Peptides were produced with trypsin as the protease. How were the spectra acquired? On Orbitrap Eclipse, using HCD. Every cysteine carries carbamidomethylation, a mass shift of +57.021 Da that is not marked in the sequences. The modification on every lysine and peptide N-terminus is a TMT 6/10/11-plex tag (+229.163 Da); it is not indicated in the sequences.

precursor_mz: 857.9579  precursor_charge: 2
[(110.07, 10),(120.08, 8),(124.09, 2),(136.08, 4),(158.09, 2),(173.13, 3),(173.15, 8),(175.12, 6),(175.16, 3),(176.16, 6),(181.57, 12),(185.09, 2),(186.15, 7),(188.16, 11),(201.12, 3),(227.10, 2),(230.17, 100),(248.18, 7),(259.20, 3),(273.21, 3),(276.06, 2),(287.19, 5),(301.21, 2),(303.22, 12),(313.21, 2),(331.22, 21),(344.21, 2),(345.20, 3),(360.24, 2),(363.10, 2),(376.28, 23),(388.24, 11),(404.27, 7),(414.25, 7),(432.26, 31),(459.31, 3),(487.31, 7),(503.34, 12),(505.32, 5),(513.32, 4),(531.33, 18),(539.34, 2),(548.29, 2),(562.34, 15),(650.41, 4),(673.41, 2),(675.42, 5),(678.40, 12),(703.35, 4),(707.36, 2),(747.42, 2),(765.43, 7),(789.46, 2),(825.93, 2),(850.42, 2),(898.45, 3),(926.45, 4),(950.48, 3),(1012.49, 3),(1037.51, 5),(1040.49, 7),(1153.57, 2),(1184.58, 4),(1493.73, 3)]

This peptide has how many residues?
Residue count: 11.

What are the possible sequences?
  TTVFSCN(+0.98)LGEK, probability 0.99

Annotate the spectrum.
Imm-F 120.08; int. TV-CO 173.13; int. TV 201.12; tag ion 230.17; int. CN(+0.98) 276.06; a1 303.22; b1 331.22; int. SCN(+0.98) 363.10; y1 376.28; a2 404.27; b2-H2O 414.25; b2 432.26; y2-H2O 487.31; a3 503.34; y2 505.32; b3-H2O 513.32; b3 531.33; y3 562.34; a4 650.41; y4 675.42; b4 678.40; b5-H2O 747.42; b5 765.43; y6 950.48; a7 1012.49; y7 1037.51; b7 1040.49; b8 1153.57; y8 1184.58

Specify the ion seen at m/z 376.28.
The annotation at m/z 376.28 is y1, which stands for the last residue (K), charge 1+.

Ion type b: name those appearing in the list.
b1, b2, b3, b4, b5, b7 and b8.

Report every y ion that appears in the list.
y1, y2, y3, y4, y6, y7 and y8.

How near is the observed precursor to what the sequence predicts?
Compared with the calculated m/z (857.9579), the error amounts to 0.0 ppm.